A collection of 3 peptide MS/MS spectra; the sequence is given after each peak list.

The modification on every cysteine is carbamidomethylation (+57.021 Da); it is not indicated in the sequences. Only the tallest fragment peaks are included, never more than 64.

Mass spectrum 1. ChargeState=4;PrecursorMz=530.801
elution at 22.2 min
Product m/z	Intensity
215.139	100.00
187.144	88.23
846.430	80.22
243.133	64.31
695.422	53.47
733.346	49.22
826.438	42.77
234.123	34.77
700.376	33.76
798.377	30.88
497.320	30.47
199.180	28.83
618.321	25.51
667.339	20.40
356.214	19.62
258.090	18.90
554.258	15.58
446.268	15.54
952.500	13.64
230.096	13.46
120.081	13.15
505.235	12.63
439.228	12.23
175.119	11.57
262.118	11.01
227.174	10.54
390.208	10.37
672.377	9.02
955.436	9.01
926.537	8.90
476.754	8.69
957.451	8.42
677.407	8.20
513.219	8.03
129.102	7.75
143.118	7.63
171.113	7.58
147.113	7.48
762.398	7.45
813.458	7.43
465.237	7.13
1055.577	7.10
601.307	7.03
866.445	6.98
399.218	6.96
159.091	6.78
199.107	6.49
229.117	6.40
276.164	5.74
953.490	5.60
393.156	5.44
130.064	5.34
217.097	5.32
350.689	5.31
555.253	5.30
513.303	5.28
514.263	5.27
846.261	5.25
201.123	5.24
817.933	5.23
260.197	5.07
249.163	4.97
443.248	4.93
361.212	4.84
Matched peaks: 147.113 (y1), 497.320 (y4), 249.163 (y4(2+)), 695.422 (y6), 952.500 (y8), 476.754 (y8(2+)), 826.438 (y14(2+)), 243.133 (b2), 356.214 (b3), 129.102 (y1-H2O), 677.407 (y6-H2O), 817.933 (y14-NH3(2+)), 215.139 (a2), 601.307 (int PSRPY), 700.376 (int PSRPYV)
Match: IELLPSRPYVPCPTPPRK
Estimated probability: 0.90
Elemental formula: C97H158N26O25S
Monoisotopic mass: 2119.1612 Da
Explained intensity: 37%
Cleavages seen: 7 of 17
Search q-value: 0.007

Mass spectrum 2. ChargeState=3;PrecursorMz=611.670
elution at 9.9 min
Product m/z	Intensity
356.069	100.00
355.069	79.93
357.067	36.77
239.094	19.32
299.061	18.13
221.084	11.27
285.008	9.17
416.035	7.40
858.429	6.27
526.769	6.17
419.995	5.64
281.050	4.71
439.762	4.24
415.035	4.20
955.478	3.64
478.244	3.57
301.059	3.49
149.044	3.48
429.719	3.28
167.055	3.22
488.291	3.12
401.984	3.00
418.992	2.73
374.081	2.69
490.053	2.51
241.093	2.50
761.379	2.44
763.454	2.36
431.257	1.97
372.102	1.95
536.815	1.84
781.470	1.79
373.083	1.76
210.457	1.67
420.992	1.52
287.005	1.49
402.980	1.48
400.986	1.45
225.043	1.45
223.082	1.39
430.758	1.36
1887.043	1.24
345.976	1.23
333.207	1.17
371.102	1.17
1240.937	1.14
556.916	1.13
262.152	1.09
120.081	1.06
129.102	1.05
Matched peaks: 262.152 (y2), 761.379 (y7), 858.429 (y8), 429.719 (y8(2+)), 955.478 (y9), 478.244 (y9(2+)), 526.769 (y10(2+)), 781.470 (b7), 439.762 (b8(2+)), 488.291 (b9(2+)), 536.815 (b10(2+)), 763.454 (b7-H2O), 430.758 (b8-H2O(2+))
Match: KRKPSPSPPPPTATESR
Estimated probability: 0.90
Elemental formula: C79H133N25O25
Monoisotopic mass: 1831.9904 Da
Explained intensity: 11%
Cleavages seen: 5 of 16
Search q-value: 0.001

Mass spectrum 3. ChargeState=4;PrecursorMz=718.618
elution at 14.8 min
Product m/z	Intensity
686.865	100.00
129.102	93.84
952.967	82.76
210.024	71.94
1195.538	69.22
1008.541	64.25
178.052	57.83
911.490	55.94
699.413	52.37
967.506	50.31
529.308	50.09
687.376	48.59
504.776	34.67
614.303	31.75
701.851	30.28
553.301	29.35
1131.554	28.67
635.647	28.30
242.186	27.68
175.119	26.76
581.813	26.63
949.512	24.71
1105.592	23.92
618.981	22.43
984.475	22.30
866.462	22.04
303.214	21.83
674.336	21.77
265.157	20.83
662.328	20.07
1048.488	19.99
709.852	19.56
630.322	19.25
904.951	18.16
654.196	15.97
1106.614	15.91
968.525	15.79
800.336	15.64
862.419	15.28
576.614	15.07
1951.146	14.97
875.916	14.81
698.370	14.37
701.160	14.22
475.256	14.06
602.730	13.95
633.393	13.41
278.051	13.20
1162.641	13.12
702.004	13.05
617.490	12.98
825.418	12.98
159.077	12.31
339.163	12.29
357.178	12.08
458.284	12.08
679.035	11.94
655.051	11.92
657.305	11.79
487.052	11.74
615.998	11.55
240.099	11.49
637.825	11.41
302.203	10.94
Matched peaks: 175.119 (y1), 303.214 (y2), 529.308 (y4), 265.157 (y4(2+)), 699.413 (y6), 911.490 (y8), 1008.541 (y9), 504.776 (y9(2+)), 1105.592 (y10), 553.301 (y10(2+)), 581.813 (y11(2+)), 825.418 (y15(2+)), 952.967 (y18(2+)), 635.647 (y18(3+)), 866.462 (b8), 967.506 (b9), 637.825 (y12-NH3(2+)), 701.851 (y13-NH3(2+)), 949.512 (b9-H2O), 475.256 (b9-H2O(2+)), 159.077 (int GT), 357.178 (int TPGT)
Match: KHLTTVEGTPGTTEQEGPPPDGLPEKR
Estimated probability: 0.90
Elemental formula: C123H199N35O44
Monoisotopic mass: 2870.4410 Da
Explained intensity: 41%
Cleavages seen: 11 of 26
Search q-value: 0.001

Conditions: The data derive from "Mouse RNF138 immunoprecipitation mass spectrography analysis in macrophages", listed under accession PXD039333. The sample was taken from Mus musculus. Recorded for this sample: strain: RAW264.7; material: macrophage cells; extract: co-immunoprecipitate, in-gel tryptic digest. Enzyme used for proteolysis: trypsin. These are HCD spectra acquired on Q Exactive HF.